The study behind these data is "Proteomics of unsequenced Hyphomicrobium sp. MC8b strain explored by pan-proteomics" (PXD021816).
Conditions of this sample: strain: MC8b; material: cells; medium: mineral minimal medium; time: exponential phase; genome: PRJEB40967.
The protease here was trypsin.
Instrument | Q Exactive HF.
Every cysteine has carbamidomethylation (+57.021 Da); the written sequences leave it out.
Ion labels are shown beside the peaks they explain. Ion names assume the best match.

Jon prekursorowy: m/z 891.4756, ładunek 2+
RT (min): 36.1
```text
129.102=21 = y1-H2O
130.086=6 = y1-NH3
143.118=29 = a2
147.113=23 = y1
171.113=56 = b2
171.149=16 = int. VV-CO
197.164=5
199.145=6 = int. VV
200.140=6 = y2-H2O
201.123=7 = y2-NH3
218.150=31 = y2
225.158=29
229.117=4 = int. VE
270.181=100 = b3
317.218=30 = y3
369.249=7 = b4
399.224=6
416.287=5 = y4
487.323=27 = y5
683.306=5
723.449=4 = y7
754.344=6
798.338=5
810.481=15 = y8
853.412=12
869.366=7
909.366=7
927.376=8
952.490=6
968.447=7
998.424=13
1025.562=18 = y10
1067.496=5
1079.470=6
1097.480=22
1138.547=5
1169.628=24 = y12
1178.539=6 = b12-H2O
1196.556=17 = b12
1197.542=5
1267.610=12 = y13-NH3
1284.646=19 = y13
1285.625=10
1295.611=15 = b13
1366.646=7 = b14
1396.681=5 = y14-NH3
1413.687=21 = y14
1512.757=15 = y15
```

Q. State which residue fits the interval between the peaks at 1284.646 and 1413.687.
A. A gap of 129.041 fits glutamate (E), residue mass 129.043.

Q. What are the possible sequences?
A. GLVVEDGSSQSHVAVVAK (prob. 0.99)

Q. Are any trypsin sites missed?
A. Missed sites: 0.

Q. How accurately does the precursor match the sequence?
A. Error +2.6 ppm vs. calculated m/z 891.4732.